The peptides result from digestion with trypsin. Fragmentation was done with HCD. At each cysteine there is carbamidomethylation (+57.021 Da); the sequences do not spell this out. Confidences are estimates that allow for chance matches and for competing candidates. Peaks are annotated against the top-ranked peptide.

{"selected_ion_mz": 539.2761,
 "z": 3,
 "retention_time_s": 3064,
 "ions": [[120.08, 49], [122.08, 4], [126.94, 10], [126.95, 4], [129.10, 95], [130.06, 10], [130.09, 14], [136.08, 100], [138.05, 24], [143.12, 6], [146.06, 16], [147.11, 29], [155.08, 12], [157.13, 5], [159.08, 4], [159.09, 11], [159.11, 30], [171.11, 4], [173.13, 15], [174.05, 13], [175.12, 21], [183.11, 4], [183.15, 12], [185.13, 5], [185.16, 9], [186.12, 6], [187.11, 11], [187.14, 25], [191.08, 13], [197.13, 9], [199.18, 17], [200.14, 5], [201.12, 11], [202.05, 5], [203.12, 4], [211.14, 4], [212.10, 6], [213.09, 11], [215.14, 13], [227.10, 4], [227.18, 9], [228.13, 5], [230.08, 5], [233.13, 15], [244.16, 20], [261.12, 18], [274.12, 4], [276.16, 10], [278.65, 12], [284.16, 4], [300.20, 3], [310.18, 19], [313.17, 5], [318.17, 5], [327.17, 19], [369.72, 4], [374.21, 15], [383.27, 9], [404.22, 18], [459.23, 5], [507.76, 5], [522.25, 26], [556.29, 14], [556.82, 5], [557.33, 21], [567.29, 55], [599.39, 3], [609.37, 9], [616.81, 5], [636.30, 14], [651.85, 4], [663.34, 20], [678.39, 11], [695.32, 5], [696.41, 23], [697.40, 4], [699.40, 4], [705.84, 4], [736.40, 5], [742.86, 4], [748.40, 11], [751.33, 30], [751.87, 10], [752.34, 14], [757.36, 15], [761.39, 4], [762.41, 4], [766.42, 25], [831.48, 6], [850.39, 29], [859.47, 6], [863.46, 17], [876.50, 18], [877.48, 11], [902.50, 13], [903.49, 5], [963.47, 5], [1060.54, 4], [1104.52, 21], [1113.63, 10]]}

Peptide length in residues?
Residues: 14.

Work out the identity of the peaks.
147.11 = y1 +K, 310.18 = y2 +Y, 522.25 = y4 +PD, 636.30 = y5 +N, 751.33 = y6 +D, 850.39 = y7 +V, 963.47 = y8 +L, 1060.54 = y9 +P, 186.12 = b2 +GK, 459.23 = b4 +WS, 556.29 = b5 +P, 278.65 = b5++, 327.17 = b6++ +P, 766.42 = b7 +L, 129.10 = y1-H2O, 130.09 = y1-NH3, 318.17 = b6-H2O++, 748.40 = b7-H2O, 136.08 = Y immonium, 159.09 = W immonium

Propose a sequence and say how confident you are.
GKWSPPLVDNPDYK, 99%

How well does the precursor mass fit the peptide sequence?
The theoretical m/z is 539.2753, which gives an error of +1.4 ppm.

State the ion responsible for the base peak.
Assignment for m/z 136.08: Y immonium, i.e. the immonium ion of tyrosine.

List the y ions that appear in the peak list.
y1, y2, y4, y5, y6, y7, y8 and y9.